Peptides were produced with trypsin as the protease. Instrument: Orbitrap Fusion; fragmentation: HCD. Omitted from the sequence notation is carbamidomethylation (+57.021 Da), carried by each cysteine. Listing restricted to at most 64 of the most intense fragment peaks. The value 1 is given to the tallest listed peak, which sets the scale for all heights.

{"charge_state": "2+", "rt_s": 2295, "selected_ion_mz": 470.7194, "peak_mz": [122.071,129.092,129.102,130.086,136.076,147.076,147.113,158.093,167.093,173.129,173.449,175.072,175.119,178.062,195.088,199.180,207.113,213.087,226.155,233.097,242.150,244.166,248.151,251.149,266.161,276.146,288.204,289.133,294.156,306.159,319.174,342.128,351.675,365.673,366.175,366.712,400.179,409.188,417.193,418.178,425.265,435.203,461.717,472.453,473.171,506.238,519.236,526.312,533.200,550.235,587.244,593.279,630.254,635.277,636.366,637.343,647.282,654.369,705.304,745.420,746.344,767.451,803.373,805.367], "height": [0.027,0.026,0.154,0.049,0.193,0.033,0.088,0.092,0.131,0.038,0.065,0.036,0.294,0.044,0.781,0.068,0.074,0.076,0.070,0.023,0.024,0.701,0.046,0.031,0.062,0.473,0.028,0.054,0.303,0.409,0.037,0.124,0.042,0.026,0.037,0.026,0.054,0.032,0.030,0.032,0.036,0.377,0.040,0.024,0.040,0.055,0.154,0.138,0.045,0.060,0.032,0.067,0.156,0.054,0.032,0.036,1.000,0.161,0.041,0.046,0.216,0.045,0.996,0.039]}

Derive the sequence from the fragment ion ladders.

The neutral mass calculated from the precursor m/z 470.7194 and charge 2+ is 939.424 Da.

y-ion series, C-terminus onward, starting at 19.018 (water plus a proton):
y1 175.119: +156.101 = R
y2 306.159: +131.040 = M
y3 435.203: +129.044 = E
y4 550.235: +115.032 = D
y5 647.282: +97.047 = P
y6 746.344: +99.062 = V
y7 803.373: +57.029 = G
From the end of the y ladder to the whole peptide (MH+): 137.06 = H

From the N-terminus, the b series, with one proton (1.007) as its origin:
b2 195.088: +194.081 = maybe G + H; order not shown
b3 294.156: +99.068 = V
b5 506.238: +212.082 = maybe D + P; order not shown
b6 635.277: +129.039 = E
Delta mass, final b ion to full peptide (MH+ minus water): 287.14 = maybe M + R, or T + W; order not shown

Spectrum assigned to HGVPDEMR (calc. 939.423 Da).

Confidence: 99%
Ions assigned: y5+ at 647.282, y7+ at 803.373, b2+ at 195.088, b3-H2O+ at 276.146, y2+ at 306.159, y3+ at 435.203, b3+ at 294.156, y1+ at 175.119, y6+ at 746.344, y5-NH3+ at 630.254, a2+ at 167.093, int(PDE) at 342.128, y1-NH3+ at 158.093, int(PD) at 213.087, a3+ at 266.161, y4+ at 550.235, b5+ at 506.238, y2-NH3+ at 289.133, b6+ at 635.277, y4-NH3+ at 533.200, int(PDEM) at 473.171, precursor-H2O++ at 461.717, y3-NH3+ at 418.178, y3-H2O+ at 417.193